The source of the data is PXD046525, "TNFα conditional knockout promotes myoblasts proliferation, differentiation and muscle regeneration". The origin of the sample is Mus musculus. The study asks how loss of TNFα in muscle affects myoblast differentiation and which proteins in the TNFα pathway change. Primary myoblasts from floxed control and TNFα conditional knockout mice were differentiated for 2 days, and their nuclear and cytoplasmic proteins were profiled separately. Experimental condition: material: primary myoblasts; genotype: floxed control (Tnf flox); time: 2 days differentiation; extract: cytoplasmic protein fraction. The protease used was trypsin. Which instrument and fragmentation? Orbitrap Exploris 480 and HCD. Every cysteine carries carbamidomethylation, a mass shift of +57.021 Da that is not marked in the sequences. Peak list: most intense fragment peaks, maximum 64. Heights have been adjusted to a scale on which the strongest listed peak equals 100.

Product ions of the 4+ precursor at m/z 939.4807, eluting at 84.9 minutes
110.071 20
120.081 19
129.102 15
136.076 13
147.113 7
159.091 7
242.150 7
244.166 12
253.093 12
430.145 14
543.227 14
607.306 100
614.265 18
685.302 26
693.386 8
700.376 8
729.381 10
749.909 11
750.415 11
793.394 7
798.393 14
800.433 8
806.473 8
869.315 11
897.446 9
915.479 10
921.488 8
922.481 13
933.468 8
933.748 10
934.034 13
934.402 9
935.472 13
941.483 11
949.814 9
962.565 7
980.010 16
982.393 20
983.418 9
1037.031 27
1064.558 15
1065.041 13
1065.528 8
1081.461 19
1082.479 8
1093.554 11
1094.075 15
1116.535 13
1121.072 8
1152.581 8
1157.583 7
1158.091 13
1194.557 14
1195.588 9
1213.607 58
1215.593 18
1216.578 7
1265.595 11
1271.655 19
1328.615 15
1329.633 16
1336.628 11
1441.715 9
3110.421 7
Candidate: HDIITLLGVGGHWVTTEENLQLDPPDSHCLFLK
Assignment confidence: very strong, 99%
Precursor mass error: +3.0 ppm
Bond coverage: 16 of 32
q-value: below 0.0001
Source protein: Quinone oxidoreductase-like protein 1 (Cryzl1, Q921W4)
Observed mass: 3753.894 Da
Order taken from the database: H1-D2, I3-L6, G8-V9, G10-W13, T16-E17, P25-L32
Peak assignments:
mz,ion
110.071,immonium H
120.081,immonium F
129.102,y1-H2O
147.113,y1
159.091,immonium W
242.150,int. LQ
253.093,b2
607.306,y10++
693.386,b6
700.376,b13++
729.381,b20+++
749.909,b14++
750.415,b14++ 13C
800.433,b15++
806.473,b7
915.479,b17++
962.565,b9
980.010,b18++
1037.031,b19++
1093.554,b20++
1116.535,y9
1157.583,b21++
1158.091,b21++ 13C
1195.588,y10-H2O
1213.607,y10
1271.655,b23++
1328.615,y11
1441.715,y12